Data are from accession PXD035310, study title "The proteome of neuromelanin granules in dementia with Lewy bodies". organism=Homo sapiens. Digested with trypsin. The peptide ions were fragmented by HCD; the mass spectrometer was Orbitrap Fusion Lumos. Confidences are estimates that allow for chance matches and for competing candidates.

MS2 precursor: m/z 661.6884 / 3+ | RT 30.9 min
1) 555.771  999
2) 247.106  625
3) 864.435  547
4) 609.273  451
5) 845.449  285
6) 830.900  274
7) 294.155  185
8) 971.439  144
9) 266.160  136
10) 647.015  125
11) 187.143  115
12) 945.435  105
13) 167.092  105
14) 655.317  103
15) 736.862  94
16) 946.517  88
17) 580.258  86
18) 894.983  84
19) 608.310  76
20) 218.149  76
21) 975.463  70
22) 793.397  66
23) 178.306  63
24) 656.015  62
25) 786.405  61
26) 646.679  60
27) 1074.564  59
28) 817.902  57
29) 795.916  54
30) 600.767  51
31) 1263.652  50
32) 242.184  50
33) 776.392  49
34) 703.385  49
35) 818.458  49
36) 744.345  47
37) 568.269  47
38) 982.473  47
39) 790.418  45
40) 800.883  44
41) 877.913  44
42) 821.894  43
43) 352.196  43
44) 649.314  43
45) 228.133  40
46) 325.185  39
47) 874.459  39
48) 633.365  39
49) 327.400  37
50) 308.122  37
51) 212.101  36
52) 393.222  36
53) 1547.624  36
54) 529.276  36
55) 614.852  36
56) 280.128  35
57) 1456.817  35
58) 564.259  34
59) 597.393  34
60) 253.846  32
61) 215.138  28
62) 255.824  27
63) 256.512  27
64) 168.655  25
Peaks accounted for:
m/z 167.092: a1
m/z 218.149: y2
m/z 266.160: a2
m/z 294.155: b2
m/z 352.196: b6-H2O++
m/z 393.222: b3
m/z 529.276: y9-NH3++
m/z 608.310: b5
m/z 656.015: precursor-NH3+++
m/z 703.385: b6-H2O
m/z 776.392: b13++
m/z 790.418: b7-H2O
m/z 795.916: y14++
m/z 817.902: b14-H2O++
m/z 818.458: y7
m/z 845.449: y15++
m/z 894.983: y16++
m/z 946.517: y8
m/z 1074.564: y9
Leading candidate: (+57.02)-HVVQSISTQQEKETIAK
Chance of being right: 0.50
Other contenders: H(+57.02)VVQSISTQQEKETIAK [0.35]
The fragments leave the site open.
Species: Homo sapiens